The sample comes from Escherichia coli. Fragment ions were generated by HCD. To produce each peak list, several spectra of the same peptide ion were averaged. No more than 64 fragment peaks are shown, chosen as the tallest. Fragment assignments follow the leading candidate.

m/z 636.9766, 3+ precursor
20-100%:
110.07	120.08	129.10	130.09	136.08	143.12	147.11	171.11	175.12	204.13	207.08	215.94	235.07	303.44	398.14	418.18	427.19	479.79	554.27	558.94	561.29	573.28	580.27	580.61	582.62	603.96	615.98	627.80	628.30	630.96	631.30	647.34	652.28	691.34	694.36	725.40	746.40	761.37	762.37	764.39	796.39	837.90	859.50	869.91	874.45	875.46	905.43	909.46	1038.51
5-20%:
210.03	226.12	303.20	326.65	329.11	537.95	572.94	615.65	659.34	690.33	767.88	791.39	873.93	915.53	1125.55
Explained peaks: {"y1 +K": 147.11, "y2 +G": 204.13, "y3 +V": 303.20, "y8": 859.50, "y9 2+ +V": 479.79, "y13 2+": 694.36, "y14 2+ +M(+15.99)": 767.88, "y15 2+ +G": 796.39, "y16 2+ +M(+15.99)": 869.91, "y16 3+": 580.27, "y17 2+ +A": 905.43, "y17 3+": 603.96, "b2 +VA": 171.11, "y1-H2O": 129.10, "y1-NH3": 130.09, "y15-CH4SO 2+": 764.39, "y16-CH4SO 2+": 837.90, "a2": 143.12, "p-CH4SO 3+": 615.65, "p-H2O 3+": 630.96, "p-NH3 3+": 631.30, "y16 3+ isotope": 580.61, "p-CH4SO 3+ isotope": 615.98}
Best hit: VAM(+15.99)GM(+15.99)GQEDVSALREVGK
Reliability: 99%
Molecular formula: C77H133N23O29S2
Share of listed intensity explained: 40%
Protein: 3-octaprenyl-4-hydroxybenzoate carboxy-lyase (ubiD, P0AAB4)
Residues the ladder does not order: G6-D9, S11-E15